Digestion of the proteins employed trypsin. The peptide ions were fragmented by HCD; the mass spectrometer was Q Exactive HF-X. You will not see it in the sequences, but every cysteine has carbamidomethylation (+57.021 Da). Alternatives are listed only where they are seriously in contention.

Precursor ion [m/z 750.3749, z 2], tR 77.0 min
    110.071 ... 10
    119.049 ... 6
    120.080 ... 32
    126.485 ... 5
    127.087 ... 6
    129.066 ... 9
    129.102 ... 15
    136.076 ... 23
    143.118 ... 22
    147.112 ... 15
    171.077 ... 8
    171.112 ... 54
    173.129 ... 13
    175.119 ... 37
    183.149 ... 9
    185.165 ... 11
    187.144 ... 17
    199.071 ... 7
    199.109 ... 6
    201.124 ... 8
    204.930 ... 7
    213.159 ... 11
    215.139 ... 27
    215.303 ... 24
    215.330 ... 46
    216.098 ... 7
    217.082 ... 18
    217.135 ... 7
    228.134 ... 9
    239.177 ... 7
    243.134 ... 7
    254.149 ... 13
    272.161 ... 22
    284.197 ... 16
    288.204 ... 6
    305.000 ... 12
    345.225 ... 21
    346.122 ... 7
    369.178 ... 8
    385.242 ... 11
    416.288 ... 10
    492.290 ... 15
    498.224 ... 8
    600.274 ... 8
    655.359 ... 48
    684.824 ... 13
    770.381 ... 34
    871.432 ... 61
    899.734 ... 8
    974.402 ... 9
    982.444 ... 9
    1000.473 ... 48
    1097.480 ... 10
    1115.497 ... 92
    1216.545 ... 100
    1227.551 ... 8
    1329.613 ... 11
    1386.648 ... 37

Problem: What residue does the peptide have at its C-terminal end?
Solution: Arginine, written R.

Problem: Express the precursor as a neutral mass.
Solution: First m/z − 1.00728, then × 2: 1498.735 Da.

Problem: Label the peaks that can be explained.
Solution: 175.12: y1; 288.20: y2; 345.23: y3; 492.29: y4; 655.36: y5; 770.38: y6; 871.43: y7; 1000.47: y8; 1115.50: y9; 1216.55: y10; 1329.61: y11; 1386.65: y12; 171.11: b2; 284.20: b3; 385.24: b4; 982.44: y8-H2O; 1097.48: y9-H2O; 600.27: y10-NH3^2; 684.82: y12-H2O^2; 143.12: a2; 187.14: internal LT-CO; 199.07: internal TD-H2O; 215.14: internal LT; 217.08: internal TD; 254.15: internal GLT-H2O; 272.16: internal GLT; 346.12: internal TDE; 120.08: Imm-F; 136.08: Imm-Y

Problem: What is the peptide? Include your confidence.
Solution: {"IGLTDETDYFGLR": 0.99}

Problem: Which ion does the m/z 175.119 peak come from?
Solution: At m/z 175.119: y1, corresponding to the last residue (R), charge 1+.